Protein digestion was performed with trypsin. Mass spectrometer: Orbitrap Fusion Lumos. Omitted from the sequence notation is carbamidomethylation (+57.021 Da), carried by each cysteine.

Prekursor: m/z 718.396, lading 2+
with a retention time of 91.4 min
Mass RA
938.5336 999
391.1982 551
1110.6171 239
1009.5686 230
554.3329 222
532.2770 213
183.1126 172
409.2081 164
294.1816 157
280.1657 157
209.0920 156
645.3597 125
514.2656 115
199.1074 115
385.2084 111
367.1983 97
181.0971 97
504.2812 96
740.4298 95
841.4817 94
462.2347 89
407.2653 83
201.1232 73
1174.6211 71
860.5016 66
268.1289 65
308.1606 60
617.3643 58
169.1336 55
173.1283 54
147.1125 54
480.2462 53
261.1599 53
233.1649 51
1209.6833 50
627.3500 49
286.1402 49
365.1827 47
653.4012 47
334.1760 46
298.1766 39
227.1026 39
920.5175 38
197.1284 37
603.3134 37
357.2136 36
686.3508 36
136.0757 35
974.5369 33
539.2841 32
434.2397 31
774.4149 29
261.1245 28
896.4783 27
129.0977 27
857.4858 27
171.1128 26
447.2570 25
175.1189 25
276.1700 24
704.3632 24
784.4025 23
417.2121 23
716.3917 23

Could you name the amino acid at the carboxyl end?
It is lysine (K).

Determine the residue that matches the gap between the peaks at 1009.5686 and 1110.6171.
The interval measures 101.0485 and matches threonine (T), residue mass 101.0477.

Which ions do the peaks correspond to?
y1	147.1125
y2	294.1816
y3	407.2653
y4	554.3329
y5	653.4012
y6	740.4298
y7	841.4817
y8	938.5336
y9	1009.5686
y10	1110.6171
y11	1209.6833
b2	227.1026
y2-18	276.1700
y8-18	920.5175
y12-17^2+	645.3597
b2-18	209.0920
b3-18	308.1606
b4-18	409.2081
b5-18	480.2462
a2	199.1074
a3	298.1766
int PV-28	169.1336
int VT-28	173.1283
int VT-18	183.1126
int PV	197.1284
int VT	201.1232
int FI-28	233.1649
int FI	261.1599
int PTS-18	268.1289
int PTS	286.1402
int SVF	334.1760
int PTSV	385.2084
int SVFI	447.2570
int PTSVF	532.2770

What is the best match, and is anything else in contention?
1) EPVTAPTSVFIFK (firm)

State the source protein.
Enoyl-[acyl-carrier-protein] reductase, mitochondrial (g.20942, A0A1B6EQ08, Cuerna arida), residues 290 to 302.

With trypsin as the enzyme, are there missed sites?
Zero missed sites.

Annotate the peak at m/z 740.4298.
m/z 740.4298 is y6: the last 6 residues (SVFIFK), charge 1+.

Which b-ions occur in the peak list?
b2.